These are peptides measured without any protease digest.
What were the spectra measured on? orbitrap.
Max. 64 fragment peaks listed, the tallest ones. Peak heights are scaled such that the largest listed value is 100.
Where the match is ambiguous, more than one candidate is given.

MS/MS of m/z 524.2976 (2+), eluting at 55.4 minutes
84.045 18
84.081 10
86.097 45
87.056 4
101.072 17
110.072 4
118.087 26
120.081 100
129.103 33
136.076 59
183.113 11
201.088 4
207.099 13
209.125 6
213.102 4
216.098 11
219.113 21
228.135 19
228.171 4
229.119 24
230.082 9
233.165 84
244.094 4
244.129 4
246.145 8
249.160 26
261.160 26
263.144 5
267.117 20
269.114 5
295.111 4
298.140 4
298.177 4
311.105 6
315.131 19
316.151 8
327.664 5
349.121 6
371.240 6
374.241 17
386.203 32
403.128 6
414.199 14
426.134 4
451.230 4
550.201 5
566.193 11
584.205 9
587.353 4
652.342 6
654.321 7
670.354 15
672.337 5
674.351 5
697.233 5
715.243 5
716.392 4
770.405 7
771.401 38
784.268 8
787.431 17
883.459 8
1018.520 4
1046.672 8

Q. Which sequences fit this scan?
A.
1. FLAENVKQV	high, 95%

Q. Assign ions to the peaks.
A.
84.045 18 immonium E-H2O
84.081 10 immonium K-NH3
86.097 45 immonium L/I
87.056 4 immonium N
101.072 17 immonium Q
110.072 4 none
118.087 26 y1
120.081 100 immonium F
129.103 33 none
136.076 59 none
183.113 11 none
201.088 4 none
207.099 13 none
209.125 6 none
213.102 4 none
216.098 11 none
219.113 21 none
228.135 19 y2-H2O
228.171 4 none
229.119 24 y2-NH3
230.082 9 none
233.165 84 a2
244.094 4 none
244.129 4 none
246.145 8 y2
249.160 26 none
261.160 26 b2
263.144 5 none
267.117 20 none
269.114 5 none
295.111 4 none
298.140 4 none
298.177 4 none
311.105 6 none
315.131 19 int. AEN
316.151 8 none
327.664 5 none
349.121 6 none
371.240 6 none
374.241 17 y3
386.203 32 none
403.128 6 none
414.199 14 int. AENV
426.134 4 none
451.230 4 none
550.201 5 none
566.193 11 none
584.205 9 none
587.353 4 y5
652.342 6 none
654.321 7 none
670.354 15 none
672.337 5 none
674.351 5 b6
697.233 5 none
715.243 5 none
716.392 4 y6
770.405 7 y7-NH3
771.401 38 none
784.268 8 none
787.431 17 y7
883.459 8 none
1018.520 4 none
1046.672 8 none

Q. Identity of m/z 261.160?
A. Identity of m/z 261.160: b2 - the first 2 residues (FL), charge 1+.

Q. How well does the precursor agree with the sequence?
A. m/z calculated: 524.2953. Resulting error: +4.4 ppm.

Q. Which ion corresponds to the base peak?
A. The ion immonium F gives the peak at m/z 120.081; it corresponds to the immonium ion of phenylalanine.